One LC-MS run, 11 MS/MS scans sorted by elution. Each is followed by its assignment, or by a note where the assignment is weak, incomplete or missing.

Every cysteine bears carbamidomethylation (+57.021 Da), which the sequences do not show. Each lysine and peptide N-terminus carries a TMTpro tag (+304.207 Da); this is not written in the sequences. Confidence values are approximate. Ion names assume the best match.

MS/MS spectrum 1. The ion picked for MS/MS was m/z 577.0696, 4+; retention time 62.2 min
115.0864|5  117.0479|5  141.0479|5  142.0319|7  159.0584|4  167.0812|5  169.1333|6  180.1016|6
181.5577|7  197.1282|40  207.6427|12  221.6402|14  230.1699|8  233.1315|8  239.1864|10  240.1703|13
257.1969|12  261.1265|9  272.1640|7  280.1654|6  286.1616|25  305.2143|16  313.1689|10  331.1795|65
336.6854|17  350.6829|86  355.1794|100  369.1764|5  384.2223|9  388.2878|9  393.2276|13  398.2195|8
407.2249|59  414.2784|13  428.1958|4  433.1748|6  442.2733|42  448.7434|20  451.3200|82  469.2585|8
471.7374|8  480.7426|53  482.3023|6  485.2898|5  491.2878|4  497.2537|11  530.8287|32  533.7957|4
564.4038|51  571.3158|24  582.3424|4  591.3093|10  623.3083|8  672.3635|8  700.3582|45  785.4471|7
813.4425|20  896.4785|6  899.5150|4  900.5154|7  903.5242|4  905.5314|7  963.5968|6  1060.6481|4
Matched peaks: 442.2733 is y4 | 221.6402 is y4^2 | 571.3158 is y5 | 286.1616 is y5^2 | 672.3635 is y6 | 336.6854 is y6^2 | 785.4471 is y7 | 393.2276 is y7^2 | 623.3083 is b3 | 384.2223 is y7-H2O^2 | 305.2143 is tag ion
Putative peptide: GNM[+15.9949]RAQQSAVRLTEIGPR with an M+1 precursor
Assignment confidence: possible
Close rivals: nothing close

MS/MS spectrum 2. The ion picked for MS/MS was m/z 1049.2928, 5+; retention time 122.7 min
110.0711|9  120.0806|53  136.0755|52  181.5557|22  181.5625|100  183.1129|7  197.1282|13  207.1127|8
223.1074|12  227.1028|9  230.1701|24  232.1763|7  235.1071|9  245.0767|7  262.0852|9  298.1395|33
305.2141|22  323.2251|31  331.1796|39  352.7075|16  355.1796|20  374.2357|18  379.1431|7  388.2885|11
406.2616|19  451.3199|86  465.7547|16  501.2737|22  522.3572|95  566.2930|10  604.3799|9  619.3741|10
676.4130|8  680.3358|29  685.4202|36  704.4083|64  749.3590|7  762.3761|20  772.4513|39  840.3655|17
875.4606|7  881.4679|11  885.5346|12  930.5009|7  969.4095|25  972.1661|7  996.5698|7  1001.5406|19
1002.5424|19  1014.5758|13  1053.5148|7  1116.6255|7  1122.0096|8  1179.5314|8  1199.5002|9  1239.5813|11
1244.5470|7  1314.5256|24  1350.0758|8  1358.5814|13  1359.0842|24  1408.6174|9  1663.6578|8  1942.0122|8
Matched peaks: 451.3199 is y1 | 522.3572 is y2 | 685.4202 is y3 | 772.4513 is y4 | 885.5346 is y5 | 1014.5758 is y6 | 406.2616 is b1 | 566.2930 is b2 | 680.3358 is b3 | 840.3655 is b4 | 969.4095 is b5 | 1199.5002 is b7 | 1314.5256 is b8 | 1663.6578 is b11 | 1122.0096 is b13^2 | 1179.5314 is b14^2 | 1358.5814 is b17^2 | 996.5698 is y6-H2O | 1350.0758 is b17-NH3^2 | 207.1127 is int. YA-CO | 235.1071 is int. YA | 245.0767 is int. ED | 262.0852 is int. TC | 379.1431 is int. CFA | 619.3741 is int. GEK | 120.0806 is Imm-F | 136.0755 is Imm-Y | 305.2141 is tag ion | 1359.0842 is b17^2 13C
Putative peptide: TCNCETEDYGEKFDENDVITCFANFESDEVELSYAK with an M+1 precursor
Assignment confidence: likely
Close rivals: TCNCETEDYGEKFDEN[+0.9840]DVITCFANFESDEVELSYAK - unlikely; TCNCETEDYGEKFDENDVITCFAN[+0.9840]FESDEVELSYAK - unlikely

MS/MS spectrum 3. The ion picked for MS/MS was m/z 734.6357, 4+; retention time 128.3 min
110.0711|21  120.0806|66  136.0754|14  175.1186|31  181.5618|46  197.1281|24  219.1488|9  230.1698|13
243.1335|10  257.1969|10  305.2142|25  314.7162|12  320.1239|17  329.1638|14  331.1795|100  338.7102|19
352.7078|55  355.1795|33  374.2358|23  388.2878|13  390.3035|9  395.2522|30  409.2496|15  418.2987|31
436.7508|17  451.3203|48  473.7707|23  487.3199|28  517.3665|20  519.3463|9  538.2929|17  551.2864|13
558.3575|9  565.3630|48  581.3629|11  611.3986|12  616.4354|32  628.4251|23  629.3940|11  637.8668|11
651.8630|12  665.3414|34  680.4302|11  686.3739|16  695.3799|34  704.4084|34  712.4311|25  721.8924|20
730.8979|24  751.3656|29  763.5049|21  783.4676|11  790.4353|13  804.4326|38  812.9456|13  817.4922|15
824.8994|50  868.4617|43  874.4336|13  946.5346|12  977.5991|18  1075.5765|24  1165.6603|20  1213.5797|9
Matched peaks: 451.3203 is y1 | 565.3630 is y2 | 712.4311 is y3 | 783.4676 is y4 | 551.2864 is y7^2 | 418.2987 is b1 | 517.3665 is b2 | 616.4354 is b3 | 763.5049 is b4 | 977.5991 is b6 | 1165.6603 is b8 | 651.8630 is b9^2 | 695.3799 is b10^2 | 730.8979 is b11^2 | 804.4326 is b12^2 | 868.4617 is b13^2 | 686.3739 is b10-H2O^2 | 721.8924 is b11-H2O^2 | 390.3035 is a1 | 110.0711 is Imm-H | 120.0806 is Imm-F | 305.2142 is tag ion
Putative peptide: IVVFVDMGHSAFQVSACAFNK
Assignment confidence: probable
Close rivals: nothing close
Calculated monoisotopic mass: 2934.5381 Da

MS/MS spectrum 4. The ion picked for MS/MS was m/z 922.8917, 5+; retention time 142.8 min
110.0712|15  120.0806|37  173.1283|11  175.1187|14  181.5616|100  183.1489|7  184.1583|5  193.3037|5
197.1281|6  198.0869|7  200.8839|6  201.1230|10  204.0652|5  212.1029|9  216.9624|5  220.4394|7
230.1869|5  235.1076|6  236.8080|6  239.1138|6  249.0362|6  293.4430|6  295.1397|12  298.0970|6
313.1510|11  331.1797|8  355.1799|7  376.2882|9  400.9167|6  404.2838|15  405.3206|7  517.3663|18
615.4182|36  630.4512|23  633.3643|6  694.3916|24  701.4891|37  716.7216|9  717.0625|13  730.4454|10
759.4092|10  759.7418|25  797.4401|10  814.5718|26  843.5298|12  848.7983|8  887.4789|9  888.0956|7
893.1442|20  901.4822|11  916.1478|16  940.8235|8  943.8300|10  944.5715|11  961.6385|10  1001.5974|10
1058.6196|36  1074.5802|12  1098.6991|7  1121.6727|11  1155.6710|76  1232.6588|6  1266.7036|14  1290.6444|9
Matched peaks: 175.1187 is y1 | 615.4182 is y5 | 730.4454 is y6 | 843.5298 is y7 | 944.5715 is y8 | 1001.5974 is y9 | 1058.6196 is y10 | 1155.6710 is y11 | 404.2838 is b1 | 517.3663 is b2 | 630.4512 is b3 | 701.4891 is b4 | 814.5718 is b5 | 961.6385 is b6 | 1121.6727 is b7 | 694.3916 is b9^2 | 1074.5802 is b15^2 | 716.7216 is b15^3 | 759.4092 is b16^3 | 1266.7036 is y12-NH3 | 633.3643 is y12-H2O^2 | 376.2882 is a1 | 173.1283 is int. SL-CO | 201.1230 is int. SL | 212.1029 is int. PGG | 235.1076 is int. FS | 298.0970 is int. CH | 313.1510 is int. PGGT | 110.0712 is Imm-H | 120.0806 is Imm-F | 717.0625 is b15^3 13C | 759.7418 is b16^3 13C
Putative peptide: VLLALFCHEPCRPLHQLATDSTFSLDQPGGTLDLTLIR with an M+1 precursor
Assignment confidence: probable
Close rivals: nothing close
Calculated monoisotopic mass: 4608.4157 Da

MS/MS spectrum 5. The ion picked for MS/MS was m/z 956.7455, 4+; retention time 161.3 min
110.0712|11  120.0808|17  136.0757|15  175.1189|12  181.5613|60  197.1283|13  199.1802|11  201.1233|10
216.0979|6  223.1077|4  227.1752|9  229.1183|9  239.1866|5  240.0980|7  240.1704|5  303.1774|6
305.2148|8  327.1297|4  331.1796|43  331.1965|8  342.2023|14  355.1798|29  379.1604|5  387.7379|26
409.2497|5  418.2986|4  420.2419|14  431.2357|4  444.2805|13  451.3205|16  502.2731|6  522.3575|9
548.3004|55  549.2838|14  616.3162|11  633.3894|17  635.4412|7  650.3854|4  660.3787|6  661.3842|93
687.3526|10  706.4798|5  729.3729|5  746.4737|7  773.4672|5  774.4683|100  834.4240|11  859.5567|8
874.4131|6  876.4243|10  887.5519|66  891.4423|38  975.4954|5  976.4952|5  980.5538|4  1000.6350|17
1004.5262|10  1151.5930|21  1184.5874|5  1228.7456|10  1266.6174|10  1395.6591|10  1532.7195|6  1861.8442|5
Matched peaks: 175.1189 is y1 | 303.1774 is y2 | 431.2357 is y3 | 502.2731 is y4 | 616.3162 is y5 | 687.3526 is y6 | 834.4240 is y7 | 891.4423 is y8 | 1004.5262 is y9 | 1151.5930 is y10 | 1266.6174 is y11 | 1395.6591 is y12 | 1532.7195 is y13 | 874.4131 is y15^2 | 1861.8442 is y16 | 420.2419 is b1 | 548.3004 is b2 | 661.3842 is b3 | 774.4683 is b4 | 887.5519 is b5 | 1000.6350 is b6 | 1228.7456 is b8 | 633.3894 is a3 | 746.4737 is a4 | 859.5567 is a5 | 199.1802 is int. IL-CO | 201.1233 is int. ID-CO | 216.0979 is int. QS | 227.1752 is int. IL | 229.1183 is int. ID | 342.2023 is int. LID | 379.1604 is int. QSY | 110.0712 is Imm-H | 120.0808 is Imm-F | 136.0757 is Imm-Y | 305.2148 is tag ion
Putative peptide: DQILLLIDIEQSYINTNHEDFIGFANAQQR with an M+1 precursor
Assignment confidence: likely
Close rivals: DQILLLIDIEQSYIN[+0.9840]TNHEDFIGFANAQQR - unlikely; DQILLLIDIEQSYINTN[+0.9840]HEDFIGFANAQQR - unlikely; DQILLLIDIEQ[+0.9840]SYINTNHEDFIGFANAQQR - unlikely

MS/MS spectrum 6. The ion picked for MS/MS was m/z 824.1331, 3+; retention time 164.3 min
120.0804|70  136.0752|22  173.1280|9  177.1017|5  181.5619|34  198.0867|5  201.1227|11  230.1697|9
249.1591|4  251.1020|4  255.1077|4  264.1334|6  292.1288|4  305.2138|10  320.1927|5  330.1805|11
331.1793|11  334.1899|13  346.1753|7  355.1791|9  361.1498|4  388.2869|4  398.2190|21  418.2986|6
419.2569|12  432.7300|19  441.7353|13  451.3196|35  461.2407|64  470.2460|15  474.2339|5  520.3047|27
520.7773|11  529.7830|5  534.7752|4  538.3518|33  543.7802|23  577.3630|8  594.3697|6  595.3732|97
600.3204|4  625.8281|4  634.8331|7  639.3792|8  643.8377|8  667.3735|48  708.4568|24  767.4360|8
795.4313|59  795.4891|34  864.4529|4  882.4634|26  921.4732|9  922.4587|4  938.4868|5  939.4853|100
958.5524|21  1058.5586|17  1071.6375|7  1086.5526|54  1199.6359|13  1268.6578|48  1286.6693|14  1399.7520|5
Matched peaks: 451.3196 is y1 | 538.3518 is y2 | 595.3732 is y3 | 708.4568 is y4 | 795.4891 is y5 | 958.5524 is y6 | 1071.6375 is y7 | 419.2569 is b1 | 520.3047 is b2 | 667.3735 is b3 | 795.4313 is b4 | 882.4634 is b5 | 939.4853 is b6 | 1086.5526 is b7 | 1199.6359 is b8 | 1286.6693 is b9 | 1399.7520 is b10 | 577.3630 is y3-H2O | 864.4529 is b5-H2O | 921.4732 is b6-H2O | 922.4587 is b6-NH3 | 1268.6578 is b9-H2O | 639.3792 is a3 | 767.4360 is a4 | 1058.5586 is a7 | 173.1280 is int. LS-CO | 201.1227 is int. LS | 251.1020 is int. YS | 292.1288 is int. SGF | 120.0804 is Imm-F | 136.0752 is Imm-Y | 305.2138 is tag ion
Putative peptide: NTFQSGFLSILYSIGSK
Assignment confidence: confident
Close rivals: nothing close
Calculated monoisotopic mass: 2469.3765 Da

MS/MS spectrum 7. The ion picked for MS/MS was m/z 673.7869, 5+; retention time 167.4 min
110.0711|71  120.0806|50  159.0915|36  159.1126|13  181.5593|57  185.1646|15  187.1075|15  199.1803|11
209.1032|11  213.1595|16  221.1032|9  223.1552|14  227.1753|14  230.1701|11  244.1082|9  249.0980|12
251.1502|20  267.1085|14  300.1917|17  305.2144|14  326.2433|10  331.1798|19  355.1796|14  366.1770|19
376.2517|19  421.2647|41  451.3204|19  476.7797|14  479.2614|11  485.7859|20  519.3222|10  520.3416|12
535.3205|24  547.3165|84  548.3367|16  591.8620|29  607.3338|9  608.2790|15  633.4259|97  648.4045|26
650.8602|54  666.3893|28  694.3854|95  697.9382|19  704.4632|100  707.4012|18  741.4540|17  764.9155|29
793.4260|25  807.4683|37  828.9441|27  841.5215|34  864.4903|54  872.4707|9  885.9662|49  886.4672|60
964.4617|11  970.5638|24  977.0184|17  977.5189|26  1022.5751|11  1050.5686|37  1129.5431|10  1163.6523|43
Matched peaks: 451.3204 is y1 | 520.3416 is y2 | 633.4259 is y3 | 704.4632 is y4 | 841.5215 is y5 | 421.2647 is y5^2 | 970.5638 is y6 | 485.7859 is y6^2 | 535.3205 is y7^2 | 591.8620 is y8^2 | 648.4045 is y9^2 | 697.9382 is y10^2 | 741.4540 is y11^2 | 376.2517 is b1 | 547.3165 is b3 | 694.3854 is b4 | 807.4683 is b5 | 864.4903 is b6 | 1050.5686 is b7 | 1163.6523 is b8 | 650.8602 is b9^2 | 707.4012 is b10^2 | 764.9155 is b11^2 | 793.4260 is b12^2 | 828.9441 is b13^2 | 885.9662 is b14^2 | 476.7797 is y6-H2O^2 | 977.0184 is b16-H2O^2 | 977.5189 is b16-NH3^2 | 519.3222 is a3 | 666.3893 is a4 | 1022.5751 is a7 | 159.1126 is int. SV-CO | 185.1646 is int. VL-CO | 187.1075 is int. SV | 199.1803 is int. LL-CO | 209.1032 is int. HA | 213.1595 is int. VL | 223.1552 is int. LH-CO | 227.1753 is int. LL | 244.1082 is int. GW | 249.0980 is int. EH-H2O | 251.1502 is int. LH | 267.1085 is int. EH | 300.1917 is int. LSV | 326.2433 is int. VLL | 366.1770 is int. HID | 479.2614 is int. LHID | 110.0711 is Imm-H | 120.0806 is Imm-F | 159.0915 is Imm-W | 305.2144 is tag ion | 886.4672 is b14^2 13C
Putative peptide: AGNFIGWLHIDGANLSVLLVEHALS[-18.0106]K
Assignment confidence: probable
Close rivals: nothing close
Calculated monoisotopic mass: 3363.8953 Da

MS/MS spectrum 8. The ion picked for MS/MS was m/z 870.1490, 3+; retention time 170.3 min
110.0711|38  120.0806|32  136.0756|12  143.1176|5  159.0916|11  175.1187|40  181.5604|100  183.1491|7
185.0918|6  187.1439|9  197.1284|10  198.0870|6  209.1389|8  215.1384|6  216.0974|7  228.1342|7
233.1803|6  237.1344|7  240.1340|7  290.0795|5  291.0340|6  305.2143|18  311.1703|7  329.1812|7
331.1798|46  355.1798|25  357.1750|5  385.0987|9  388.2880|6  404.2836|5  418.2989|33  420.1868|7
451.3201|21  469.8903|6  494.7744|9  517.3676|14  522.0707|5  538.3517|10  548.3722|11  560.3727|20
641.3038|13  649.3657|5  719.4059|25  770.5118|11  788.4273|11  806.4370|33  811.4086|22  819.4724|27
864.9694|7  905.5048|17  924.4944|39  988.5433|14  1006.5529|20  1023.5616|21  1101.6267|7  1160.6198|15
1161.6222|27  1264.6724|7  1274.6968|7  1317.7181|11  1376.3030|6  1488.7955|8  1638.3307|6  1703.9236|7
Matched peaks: 175.1187 is y1 | 641.3038 is y5 | 811.4086 is y7 | 924.4944 is y8 | 1023.5616 is y9 | 1160.6198 is y10 | 1488.7955 is y13 | 418.2989 is b1 | 719.4059 is b3 | 806.4370 is b4 | 905.5048 is b5 | 1006.5529 is b6 | 420.1868 is y3-NH3 | 788.4273 is b4-H2O | 988.5433 is b6-H2O | 1101.6267 is b7-H2O | 187.1439 is int. TL-CO | 197.1284 is int. TL-H2O | 198.0870 is int. NT-H2O | 209.1389 is int. HV-CO | 215.1384 is int. TL | 216.0974 is int. NT | 228.1342 is int. LN | 237.1344 is int. HV | 311.1703 is int. TLN-H2O | 329.1812 is int. TLN | 110.0711 is Imm-H | 120.0806 is Imm-F | 159.0916 is Imm-W | 305.2143 is tag ion | 1161.6222 is y10 13C
Putative peptide: IWDSVTLNTLHVIGIGFFDR with an M+1 precursor
Assignment confidence: confident
Close rivals: nothing close
Calculated monoisotopic mass: 2606.4181 Da

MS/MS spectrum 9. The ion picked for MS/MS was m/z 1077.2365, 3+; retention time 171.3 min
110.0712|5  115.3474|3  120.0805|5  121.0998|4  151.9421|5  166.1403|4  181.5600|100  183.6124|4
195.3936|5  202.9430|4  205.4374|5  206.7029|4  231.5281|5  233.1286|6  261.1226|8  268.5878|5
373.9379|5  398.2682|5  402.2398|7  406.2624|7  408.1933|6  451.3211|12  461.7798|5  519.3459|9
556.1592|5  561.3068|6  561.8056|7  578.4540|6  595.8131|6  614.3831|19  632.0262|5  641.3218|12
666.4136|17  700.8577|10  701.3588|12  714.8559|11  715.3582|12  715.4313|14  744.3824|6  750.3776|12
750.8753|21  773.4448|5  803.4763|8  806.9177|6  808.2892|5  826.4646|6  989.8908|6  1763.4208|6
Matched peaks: 451.3211 is y1 | 614.3831 is y2 | 715.4313 is y3 | 406.2624 is b1 | 519.3459 is b2 | 666.4136 is b3 | 803.4763 is b4 | 402.2398 is b4^2 | 561.3068 is b7^2 | 641.3218 is b8^2 | 714.8559 is b9^2 | 750.3776 is b10^2 | 806.9177 is b11^2 | 408.1933 is int. YFP | 110.0712 is Imm-H | 120.0805 is Imm-F | 561.8056 is b7^2 13C | 715.3582 is b9^2 13C | 750.8753 is b10^2 13C
Putative peptide: TLFHFGNCFALAYFPYFITYK with an M+1 precursor
Assignment confidence: confident
Close rivals: nothing close
Calculated monoisotopic mass: 3227.6804 Da

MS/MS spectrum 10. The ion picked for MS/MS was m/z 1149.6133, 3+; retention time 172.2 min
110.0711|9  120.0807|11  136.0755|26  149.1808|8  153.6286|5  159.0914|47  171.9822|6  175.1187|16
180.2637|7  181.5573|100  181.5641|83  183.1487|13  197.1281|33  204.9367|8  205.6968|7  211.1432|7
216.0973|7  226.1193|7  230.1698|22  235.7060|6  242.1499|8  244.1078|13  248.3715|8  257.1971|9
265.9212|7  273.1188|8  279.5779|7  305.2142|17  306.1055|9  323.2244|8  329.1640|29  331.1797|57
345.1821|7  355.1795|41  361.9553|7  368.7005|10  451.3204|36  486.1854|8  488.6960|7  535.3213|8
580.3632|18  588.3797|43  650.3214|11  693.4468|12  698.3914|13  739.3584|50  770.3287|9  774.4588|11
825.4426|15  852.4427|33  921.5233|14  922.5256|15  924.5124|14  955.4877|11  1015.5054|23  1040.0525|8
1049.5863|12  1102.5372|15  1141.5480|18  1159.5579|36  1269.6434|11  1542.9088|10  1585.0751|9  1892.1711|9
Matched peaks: 451.3204 is y1 | 588.3797 is y2 | 774.4588 is y3 | 921.5233 is y4 | 1049.5863 is y5 | 739.3584 is b4 | 852.4427 is b5 | 1015.5054 is b6 | 1102.5372 is b7 | 1159.5579 is b8 | 1141.5480 is b8-H2O | 242.1499 is int. ALG | 273.1188 is int. GTN | 110.0711 is Imm-H | 120.0807 is Imm-F | 136.0755 is Imm-Y | 159.0914 is Imm-W | 305.2142 is tag ion | 922.5256 is y4 13C
Putative peptide: FGDDLYSGWLAAALGTNLQVQFWHK with an M+1 precursor
Assignment confidence: probable
Close rivals: nothing close
Calculated monoisotopic mass: 3444.8116 Da

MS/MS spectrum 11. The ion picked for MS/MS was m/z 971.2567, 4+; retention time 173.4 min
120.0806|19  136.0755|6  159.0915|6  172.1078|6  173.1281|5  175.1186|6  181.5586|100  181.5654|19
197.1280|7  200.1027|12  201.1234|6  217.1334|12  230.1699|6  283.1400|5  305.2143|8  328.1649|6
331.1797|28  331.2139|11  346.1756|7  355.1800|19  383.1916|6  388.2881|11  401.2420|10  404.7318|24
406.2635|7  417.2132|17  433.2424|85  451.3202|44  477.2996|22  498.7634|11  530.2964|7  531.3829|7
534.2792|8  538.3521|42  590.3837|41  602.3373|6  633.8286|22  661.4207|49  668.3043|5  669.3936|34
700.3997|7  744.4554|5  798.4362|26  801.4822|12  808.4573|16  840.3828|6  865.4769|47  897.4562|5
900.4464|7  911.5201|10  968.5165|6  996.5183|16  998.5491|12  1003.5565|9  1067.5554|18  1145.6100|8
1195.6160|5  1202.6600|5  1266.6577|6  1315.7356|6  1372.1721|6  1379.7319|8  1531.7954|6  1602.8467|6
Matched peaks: 451.3202 is y1 | 538.3521 is y2 | 669.3936 is y3 | 798.4362 is y4 | 911.5201 is y5 | 998.5491 is y6 | 1145.6100 is y7 | 1531.7954 is y11 | 1602.8467 is y12 | 406.2635 is b1 | 477.2996 is b2 | 590.3837 is b3 | 661.4207 is b4 | 808.4573 is b5 | 865.4769 is b6 | 996.5183 is b7 | 1067.5554 is b8 | 1195.6160 is b9 | 1266.6577 is b10 | 1379.7319 is b11 | 744.4554 is b5-CH4SO | 801.4822 is b6-CH4SO | 1003.5565 is b8-CH4SO | 1202.6600 is b10-CH4SO | 1315.7356 is b11-CH4SO | 172.1078 is int. AQ-CO | 173.1281 is int. SL-CO | 200.1027 is int. AQ | 201.1234 is int. SL | 328.1649 is int. TPF-H2O | 346.1756 is int. TPF | 383.1916 is int. LGPD | 417.2132 is int. PFTA | 433.2424 is int. FTAI | 530.2964 is int. PFTAI | 120.0806 is Imm-F | 305.2143 is tag ion
Putative peptide: TAIAM[+15.9949]GMAQALGPDTPFTAIAGSEIFSLEMSK with an M+1 precursor
Assignment confidence: confident
Close rivals: nothing close
Calculated monoisotopic mass: 3879.9958 Da

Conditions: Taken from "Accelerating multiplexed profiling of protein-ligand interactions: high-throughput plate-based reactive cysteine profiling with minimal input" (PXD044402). Sample species: Homo sapiens. Sample conditions: strain: HEK293T; material: cell lysate; extract: DBIA-labelled cysteine peptides, streptavidin enrichment. Digest: trypsin. Fragmentation by HCD; spectra measured on Orbitrap Eclipse.